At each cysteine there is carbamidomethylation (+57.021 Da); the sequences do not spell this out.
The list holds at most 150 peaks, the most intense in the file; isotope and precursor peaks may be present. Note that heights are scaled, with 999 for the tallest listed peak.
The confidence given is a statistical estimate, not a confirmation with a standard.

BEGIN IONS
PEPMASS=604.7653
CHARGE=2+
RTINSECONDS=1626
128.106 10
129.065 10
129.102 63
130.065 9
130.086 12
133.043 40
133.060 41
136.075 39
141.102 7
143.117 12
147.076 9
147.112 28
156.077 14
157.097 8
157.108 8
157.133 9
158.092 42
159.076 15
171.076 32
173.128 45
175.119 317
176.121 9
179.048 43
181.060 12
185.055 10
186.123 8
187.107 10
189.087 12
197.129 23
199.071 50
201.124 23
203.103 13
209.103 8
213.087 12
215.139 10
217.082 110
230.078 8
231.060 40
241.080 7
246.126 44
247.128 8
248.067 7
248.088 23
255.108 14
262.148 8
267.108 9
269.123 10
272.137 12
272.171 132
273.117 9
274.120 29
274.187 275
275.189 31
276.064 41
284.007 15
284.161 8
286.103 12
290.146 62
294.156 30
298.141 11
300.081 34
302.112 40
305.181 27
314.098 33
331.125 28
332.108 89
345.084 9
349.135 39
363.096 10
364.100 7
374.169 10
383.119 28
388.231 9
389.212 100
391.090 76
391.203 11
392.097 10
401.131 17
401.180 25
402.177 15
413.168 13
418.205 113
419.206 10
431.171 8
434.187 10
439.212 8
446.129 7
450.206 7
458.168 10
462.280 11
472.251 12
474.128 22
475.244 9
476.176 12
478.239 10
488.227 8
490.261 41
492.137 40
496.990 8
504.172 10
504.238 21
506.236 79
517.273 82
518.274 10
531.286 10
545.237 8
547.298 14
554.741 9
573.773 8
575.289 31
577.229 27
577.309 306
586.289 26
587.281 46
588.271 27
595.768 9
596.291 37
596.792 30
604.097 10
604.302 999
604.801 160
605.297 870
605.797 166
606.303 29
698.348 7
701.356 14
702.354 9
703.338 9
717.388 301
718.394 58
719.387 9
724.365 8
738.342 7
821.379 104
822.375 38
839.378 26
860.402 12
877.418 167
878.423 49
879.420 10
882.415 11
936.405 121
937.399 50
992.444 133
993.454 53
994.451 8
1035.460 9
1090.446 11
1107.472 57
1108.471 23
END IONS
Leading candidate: TDDCISVQDR (99%)
Mods: only the fixed ones
Formula: C46H77N15O21S
Calculated mass: 1207.5139 Da
Precursor error: +1.8 ppm
Share of listed intensity explained: 30%
Backbone bonds with an ion: 8 of 9
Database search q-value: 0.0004
Peptide ends: one end was not made by the enzyme
Residues whose order the peaks leave open: I5-S6
Fragment assignments: 133.04 (imm. C(cam)) | 157.11 (y1-H2O+) | 158.09 (y1-NH3+) | 175.12 (y1+) | 176.12 (y1+ isotope) | 189.09 (a2+) | 199.07 (b2-H2O+) | 217.08 (b2+) | 272.14 (y2-H2O+) | 273.12 (y2-NH3+) | 290.15 (y2+) | 314.10 (b3-H2O+) | 332.11 (b3+) | 391.09 (int DDC) | 392.10 (int DDC isotope) | 401.18 (y3-NH3+) | 418.21 (y3+) | 419.21 (y3+ isotope) | 439.21 (y7++) | 474.13 (b4-H2O+) | 492.14 (b4+) | 504.17 (int DDCI) | 517.27 (y4+) | 518.27 (y4+ isotope) | 545.24 (y9-H2O++) | 586.29 (y5-H2O+) | 587.28 (y5-NH3+) | 717.39 (y6+) | 718.39 (y6+ isotope) | 877.42 (y7+) | 878.42 (y7+ isotope) | 879.42 (y7+ 2nd isotope) | 992.44 (y8+) | 993.45 (y8+ isotope) | 994.45 (y8+ 2nd isotope) | 1090.45 (y9-NH3+) | 1107.47 (y9+) | 1108.47 (y9+ isotope)

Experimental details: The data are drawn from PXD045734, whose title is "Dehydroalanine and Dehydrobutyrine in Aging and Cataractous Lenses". Species of origin: Homo sapiens. The protein sample was treated with trypsin for digestion. How were the spectra acquired? On Q Exactive, using HCD.